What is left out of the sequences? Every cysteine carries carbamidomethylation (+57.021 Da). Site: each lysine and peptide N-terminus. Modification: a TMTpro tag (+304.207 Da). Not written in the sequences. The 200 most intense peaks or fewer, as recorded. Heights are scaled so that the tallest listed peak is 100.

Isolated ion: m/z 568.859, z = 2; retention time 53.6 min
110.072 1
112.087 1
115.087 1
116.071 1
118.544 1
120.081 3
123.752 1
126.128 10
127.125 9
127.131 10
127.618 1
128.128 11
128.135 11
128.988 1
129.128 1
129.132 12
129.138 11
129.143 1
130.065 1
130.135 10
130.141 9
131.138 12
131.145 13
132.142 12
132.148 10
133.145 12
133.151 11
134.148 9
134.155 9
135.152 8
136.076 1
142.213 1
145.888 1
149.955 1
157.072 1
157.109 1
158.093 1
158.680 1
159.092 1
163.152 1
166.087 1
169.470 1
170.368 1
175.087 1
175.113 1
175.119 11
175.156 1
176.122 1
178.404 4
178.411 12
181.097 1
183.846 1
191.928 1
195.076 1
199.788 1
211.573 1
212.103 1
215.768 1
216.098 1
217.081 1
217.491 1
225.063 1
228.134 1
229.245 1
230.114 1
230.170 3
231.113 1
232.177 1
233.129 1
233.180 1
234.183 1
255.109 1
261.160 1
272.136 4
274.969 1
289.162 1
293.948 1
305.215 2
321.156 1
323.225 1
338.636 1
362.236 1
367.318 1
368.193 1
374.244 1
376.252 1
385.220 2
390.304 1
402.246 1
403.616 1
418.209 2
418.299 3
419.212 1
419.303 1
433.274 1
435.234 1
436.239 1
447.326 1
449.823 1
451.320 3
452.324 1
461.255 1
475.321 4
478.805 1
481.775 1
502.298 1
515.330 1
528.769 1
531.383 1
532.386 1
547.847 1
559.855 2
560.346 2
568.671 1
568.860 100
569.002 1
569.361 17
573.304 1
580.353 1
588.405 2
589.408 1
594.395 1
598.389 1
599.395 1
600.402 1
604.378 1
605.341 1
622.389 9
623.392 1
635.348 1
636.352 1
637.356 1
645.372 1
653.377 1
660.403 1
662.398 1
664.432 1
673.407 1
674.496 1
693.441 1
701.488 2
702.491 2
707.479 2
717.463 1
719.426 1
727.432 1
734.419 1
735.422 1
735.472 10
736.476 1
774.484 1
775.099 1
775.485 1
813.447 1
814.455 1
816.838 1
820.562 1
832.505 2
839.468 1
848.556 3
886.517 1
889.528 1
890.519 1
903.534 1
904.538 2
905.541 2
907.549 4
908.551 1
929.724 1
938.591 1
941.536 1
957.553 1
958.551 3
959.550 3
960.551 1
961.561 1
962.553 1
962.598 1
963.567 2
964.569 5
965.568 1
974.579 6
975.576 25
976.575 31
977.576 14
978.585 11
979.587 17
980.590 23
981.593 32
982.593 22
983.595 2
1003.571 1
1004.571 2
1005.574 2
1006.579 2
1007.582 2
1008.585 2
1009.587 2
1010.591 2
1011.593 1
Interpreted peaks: precursor++ = 568.860; precursor++ iso1 = 569.361; reporter ion = 131.145; reporter ion = 133.145; reporter ion = 132.142; reporter ion = 129.132; reporter ion = 131.138; reporter ion = 128.135; reporter ion = 133.151; reporter ion = 128.128; reporter ion = 129.138; y1 = 175.119; reporter ion = 130.135; reporter ion = 132.148; reporter ion = 126.128; reporter ion = 127.131; b4 = 735.472; reporter ion = 130.141; reporter ion = 127.125; reporter ion = 134.155; b3 = 622.389; reporter ion = 134.148; reporter ion = 135.152; b2 = 475.321; y2-NH3 = 272.136; b5 = 848.556; imm(F) = 120.081; tag ion = 305.215; precursor-NH3++ = 560.346; precursor-H2O++ = 559.855; a4 = 707.479; y3-NH3 = 385.220; b1 = 362.236; y5 = 662.398; y1-NH3 = 158.093; b3-H2O = 604.378; b6 = 962.598; y4 = 515.330; y2 = 289.162; a3 = 594.395; b4 iso1 = 736.476; y6 = 775.485; y3 = 402.246; b3 iso1 = 623.392; a5 = 820.562; b4-H2O = 717.463; a2 = 447.326; y5-NH3 = 645.372; imm(R-NH3) = 112.087; reporter ion = 129.128; int IFL = 374.244; y1 iso1 = 176.122; reporter ion = 129.143; y1-H2O = 157.109
Assignment: GIFLLNR, probability 0.90 / GIFILNR, probability 0.05
Chemical formula: C47[13C]7H90N12[15N]2O12
Calculated mass: 1135.7038 Da
Matched intensity: 55%
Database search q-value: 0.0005
Residues the ladder does not order: none

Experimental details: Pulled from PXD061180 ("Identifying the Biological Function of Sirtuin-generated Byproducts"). The biological material was derived from Homo sapiens. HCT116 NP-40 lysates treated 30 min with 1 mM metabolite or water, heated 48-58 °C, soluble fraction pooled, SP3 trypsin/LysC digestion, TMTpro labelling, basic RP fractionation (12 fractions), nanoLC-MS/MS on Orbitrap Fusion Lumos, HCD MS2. Experimental condition: strain: HCT116; material: cell lysate; extract: soluble fraction after 48-58 °C heat gradient; multiplexed treatments: water control, O-acetyl-ADP-ribose, ADP-ribose, nicotinamide, NAD, AMP (1 mM each). Digested with trypsin. Data were collected with HCD fragmentation on Orbitrap Fusion Lumos.